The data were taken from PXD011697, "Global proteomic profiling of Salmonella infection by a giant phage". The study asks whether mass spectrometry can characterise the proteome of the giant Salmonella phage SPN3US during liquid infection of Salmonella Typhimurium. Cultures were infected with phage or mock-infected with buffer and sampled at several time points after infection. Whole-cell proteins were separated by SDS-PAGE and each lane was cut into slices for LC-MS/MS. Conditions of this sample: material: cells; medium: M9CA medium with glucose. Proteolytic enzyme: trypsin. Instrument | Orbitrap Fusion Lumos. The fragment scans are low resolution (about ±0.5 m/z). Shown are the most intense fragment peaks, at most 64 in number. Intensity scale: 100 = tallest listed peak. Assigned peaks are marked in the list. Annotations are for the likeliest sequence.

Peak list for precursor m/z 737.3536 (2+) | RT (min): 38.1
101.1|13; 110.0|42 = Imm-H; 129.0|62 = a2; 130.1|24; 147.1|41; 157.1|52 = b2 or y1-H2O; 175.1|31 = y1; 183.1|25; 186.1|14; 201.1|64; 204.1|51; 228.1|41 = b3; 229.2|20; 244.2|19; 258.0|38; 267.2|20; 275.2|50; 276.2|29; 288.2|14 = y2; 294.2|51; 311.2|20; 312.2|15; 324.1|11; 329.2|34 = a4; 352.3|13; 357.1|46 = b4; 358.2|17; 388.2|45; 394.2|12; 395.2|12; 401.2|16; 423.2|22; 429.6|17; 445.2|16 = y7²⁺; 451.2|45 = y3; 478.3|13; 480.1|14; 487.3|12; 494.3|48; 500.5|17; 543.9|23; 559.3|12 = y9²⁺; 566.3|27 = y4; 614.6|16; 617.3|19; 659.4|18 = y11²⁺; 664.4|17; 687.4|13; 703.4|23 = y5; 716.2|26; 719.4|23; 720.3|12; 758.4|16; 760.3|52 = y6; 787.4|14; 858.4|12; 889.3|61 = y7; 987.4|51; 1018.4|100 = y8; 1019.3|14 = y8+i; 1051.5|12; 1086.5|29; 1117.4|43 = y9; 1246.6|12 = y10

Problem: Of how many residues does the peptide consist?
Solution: Residues: 13.

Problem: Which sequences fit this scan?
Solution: VGAEVEEGHDYIR
Match confidence: 99%

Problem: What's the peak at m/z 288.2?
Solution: The ion at m/z 288.2 is y2, corresponding to the last 2 residues (IR), charge 1+.